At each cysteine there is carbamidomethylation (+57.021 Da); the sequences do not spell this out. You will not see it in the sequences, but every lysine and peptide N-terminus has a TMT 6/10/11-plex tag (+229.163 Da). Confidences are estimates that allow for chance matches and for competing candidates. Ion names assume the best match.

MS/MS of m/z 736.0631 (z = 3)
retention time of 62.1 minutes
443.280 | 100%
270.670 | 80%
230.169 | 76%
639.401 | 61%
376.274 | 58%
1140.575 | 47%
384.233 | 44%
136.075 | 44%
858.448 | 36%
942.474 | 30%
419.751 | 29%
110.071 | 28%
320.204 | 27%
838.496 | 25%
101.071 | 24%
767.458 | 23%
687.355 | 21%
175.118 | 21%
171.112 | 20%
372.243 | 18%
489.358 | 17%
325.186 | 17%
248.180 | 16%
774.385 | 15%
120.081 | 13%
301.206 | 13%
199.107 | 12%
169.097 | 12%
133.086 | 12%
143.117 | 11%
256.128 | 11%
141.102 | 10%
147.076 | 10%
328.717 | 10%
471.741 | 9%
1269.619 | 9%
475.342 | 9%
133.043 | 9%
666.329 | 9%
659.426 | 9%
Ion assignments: 175.118: y1 +R, 687.355: y5, 774.385: y6 +S, 942.474: y8 +PA, 471.741: y8^2+, 1140.575: y10 +PT, 1269.619: y11 +E, 301.206: b1 +A, 372.243: b2 +A, 443.280: b3 +A, 639.401: b5 +PV, 767.458: b6 +Q, 838.496: b7 +A, 256.128: PAS internal, 325.186: PVQ internal, 101.071: Imm-Q, 230.169: whole tag
Ranking: {"AAAPVQAVEPTPASPWTQR": 0.99}
Calculated mass: 2205.1745 Da
Error: -3.2 ppm
Share of listed intensity explained: 50%
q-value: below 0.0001
Neutral mass: 2205.167 Da

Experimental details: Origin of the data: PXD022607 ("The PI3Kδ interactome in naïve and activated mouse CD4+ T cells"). Sample organism: Mus musculus. Affinity purification of biotin-tagged PI3K p110δ from primary mouse CD4+ T cells, compared with control purifications from BirA-only mice, identifies the p110δ interactome. Purifications from unstimulated and TCR-stimulated cells were compared, and the interactome of naïve CD4+ T cells was compared with that of IL-2-expanded T cell blasts. Three independent experiments were TMT10plex-labelled and pooled. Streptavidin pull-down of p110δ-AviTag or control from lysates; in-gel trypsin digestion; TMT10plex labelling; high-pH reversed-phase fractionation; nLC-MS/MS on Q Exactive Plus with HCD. Sample details: material: CD4+ T cell blasts; extract: streptavidin affinity purification; mixed: p110δ-AviTag vs control pull-down, unstimulated vs TCR-stimulated. Digestion was done with trypsin. MS2 spectra: HCD, acquired on Q Exactive Plus.